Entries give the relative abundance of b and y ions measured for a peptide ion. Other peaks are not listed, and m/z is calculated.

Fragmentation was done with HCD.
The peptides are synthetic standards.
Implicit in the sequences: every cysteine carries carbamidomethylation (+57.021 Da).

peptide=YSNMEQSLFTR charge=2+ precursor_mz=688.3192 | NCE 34
175.119   33 "y1"
251.103   14 "b2"
276.167   13 "y2"
365.146   23 "b3"
423.235   26 "y3"
536.319   19 "y4"
623.351   58 "y5"
751.410   78 "y6"
880.452   100 "y7"
1011.493   55 "y8"
1125.536   48 "y9"
1212.568   42 "y10"

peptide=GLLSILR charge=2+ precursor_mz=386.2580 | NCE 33
171.113   25 "b2"
175.119   68 "y1"
288.203   11 "y2"
401.287   19 "y3"
488.319   100 "y4"
601.403   81 "y5"

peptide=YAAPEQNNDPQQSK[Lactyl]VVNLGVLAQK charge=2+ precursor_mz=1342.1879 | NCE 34
147.113   19 "y1"
235.108   37 "b2"
275.171   52 "y2"
346.208   74 "y3"
459.293   100 "y4"
558.361   22 "y5"
615.382   91 "y6"
728.466   33 "y7"
842.509   92 "y8"
941.578   69 "y9"
1003.412   14 "b9"
1040.646   53 "y10"
1240.762   18 "y11"
1327.794   33 "y12"
1455.853   20 "y13"
1680.964   65 "y15"

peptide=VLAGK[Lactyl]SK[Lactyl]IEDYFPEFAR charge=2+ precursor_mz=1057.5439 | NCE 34
175.119   36 "y1"
213.160   35 "b2"
246.156   10 "y2"
284.197   10 "b3"
341.218   12 "b4"
393.224   16 "y3"
541.334   12 "b5"
619.320   100 "y5"
628.366   41 "b6"
766.388   28 "y6"
828.483   7 "b7"
929.452   60 "y7"
1044.479   35 "y8"
1173.521   80 "y9"
1286.605   62 "y10"
1486.721   26 "y11"
1573.753   49 "y12"

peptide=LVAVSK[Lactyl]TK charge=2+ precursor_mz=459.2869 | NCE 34
147.113   8 "y1"
213.160   34 "b2"
248.160   13 "y2"
284.197   8 "b3"
317.692   1 "y5^2"
448.277   11 "y3"
535.309   39 "y4"
634.377   20 "y5"
705.414   100 "y6"
804.483   11 "y7"

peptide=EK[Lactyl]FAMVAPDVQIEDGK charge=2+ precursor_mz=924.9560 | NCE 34
147.113   33 "y1"
204.134   26 "y2"
319.161   22 "y3"
330.166   100 "b2"
448.204   17 "y4"
477.234   34 "b3"
548.271   30 "b4"
561.288   39 "y5"
689.346   20 "y6"
788.415   25 "y7"
1000.495   66 "y9"
1071.532   46 "y10"
1170.600   22 "y11"

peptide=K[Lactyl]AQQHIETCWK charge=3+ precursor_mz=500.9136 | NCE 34
147.113   100 "y1"
272.160   56 "b2"
297.639   4 "y4^2"
333.172   49 "b5^2"
333.192   91 "y2"
389.714   8 "b6^2"
400.219   73 "b3"
454.235   22 "b7^2"
504.759   7 "b8^2"
528.278   34 "b4"
584.774   5 "b9^2"
665.337   58 "b5"
778.421   14 "b6"
907.463   16 "b7"
1008.511   10 "b8"

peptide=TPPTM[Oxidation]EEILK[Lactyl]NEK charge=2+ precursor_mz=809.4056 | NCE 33
147.113   31 "y1"
199.108   55 "b2"
276.155   9 "y2"
296.160   10 "b3"
390.198   29 "y3"
590.314   36 "y4"
703.398   25 "y5"
710.355   11 "y11^2"
758.882   100 "y12^2"
816.483   23 "y6"
915.413   5 "b8"
945.525   10 "y7"
1028.497   6 "b9"
1074.568   22 "y8"
1221.603   11 "y9"
1322.651   9 "y10"
1419.704   45 "y11"

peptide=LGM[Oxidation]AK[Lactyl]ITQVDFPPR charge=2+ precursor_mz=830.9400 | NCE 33
171.113   14 "b2"
175.119   100 "y1"
272.172   7 "y2"
318.148   18 "b3"
369.224   36 "y3"
389.185   19 "b4"
516.293   49 "y4"
589.301   10 "b5"
730.388   11 "y6"
959.495   30 "y8"
1072.579   26 "y9"
1272.695   13 "y10"

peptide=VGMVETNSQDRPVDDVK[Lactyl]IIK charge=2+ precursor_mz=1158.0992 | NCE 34
147.113   66 "y1"
260.197   97 "y2"
288.138   92 "b3"
373.281   56 "y3"
387.206   15 "b4"
573.397   26 "y4"
787.492   23 "y6"
822.370   28 "b15^2"
1014.534   16 "y17^2"
1254.742   27 "y10"
1528.706   62 "b14"
1643.733   100 "b15"
1742.801   30 "b16"

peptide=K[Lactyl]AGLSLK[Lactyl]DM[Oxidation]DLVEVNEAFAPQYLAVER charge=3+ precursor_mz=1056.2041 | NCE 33
175.119   43 "y1"
272.160   5 "b2"
304.162   8 "y2"
329.182   13 "b3"
403.230   8 "y3"
442.266   6 "b4"
474.267   6 "y4"
488.267   9 "y8^2"
529.298   6 "b5"
642.382   7 "b6"
750.414   7 "y6"
842.498   7 "b7"
957.525   9 "b8"
975.526   100 "y8"
1046.563   51 "y9"
1193.631   53 "y10"
1264.668   23 "y11"
1419.715   94 "y24^2"
1507.754   13 "y13"